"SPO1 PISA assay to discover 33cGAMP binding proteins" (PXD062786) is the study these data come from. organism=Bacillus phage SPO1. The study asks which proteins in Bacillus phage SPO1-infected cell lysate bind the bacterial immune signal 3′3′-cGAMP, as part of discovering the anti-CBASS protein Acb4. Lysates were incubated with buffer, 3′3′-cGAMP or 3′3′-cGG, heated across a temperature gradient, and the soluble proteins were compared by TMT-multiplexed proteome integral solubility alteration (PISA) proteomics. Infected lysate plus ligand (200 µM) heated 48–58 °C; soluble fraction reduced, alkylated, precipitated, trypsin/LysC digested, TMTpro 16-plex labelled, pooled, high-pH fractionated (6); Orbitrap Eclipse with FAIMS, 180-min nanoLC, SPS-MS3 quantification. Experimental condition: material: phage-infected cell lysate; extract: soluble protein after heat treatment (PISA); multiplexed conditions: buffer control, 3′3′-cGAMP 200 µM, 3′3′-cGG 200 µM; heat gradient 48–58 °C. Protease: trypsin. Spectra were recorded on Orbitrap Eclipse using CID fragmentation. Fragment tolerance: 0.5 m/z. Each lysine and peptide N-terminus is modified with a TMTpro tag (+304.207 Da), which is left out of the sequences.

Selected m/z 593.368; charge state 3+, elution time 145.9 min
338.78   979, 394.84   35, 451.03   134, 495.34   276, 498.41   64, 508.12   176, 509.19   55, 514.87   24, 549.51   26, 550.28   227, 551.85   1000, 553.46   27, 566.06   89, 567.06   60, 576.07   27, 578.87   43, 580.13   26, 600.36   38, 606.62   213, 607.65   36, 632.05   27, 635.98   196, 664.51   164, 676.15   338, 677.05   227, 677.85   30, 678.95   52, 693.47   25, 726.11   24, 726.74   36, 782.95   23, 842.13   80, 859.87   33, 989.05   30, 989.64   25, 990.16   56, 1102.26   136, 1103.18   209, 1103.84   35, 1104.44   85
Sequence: VILTEELPAGK - 0.90
PTMs: only the fixed ones; Monoisotopic mass: 1777.0846 Da; Explained intensity: 66%; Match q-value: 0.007; Observed mass: 1777.082 Da
Fragment matches: 338.78 (y4++), 451.03 (y1), 495.34 (b6++), 508.12 (y2), 509.19 (y2 iso1), 551.85 (b7++), 566.06 (y8-NH3++ or y8-H2O++), 600.36 (b8++), 635.98 (b9++), 664.51 (b10++), 676.15 (y4), 1102.26 (b7)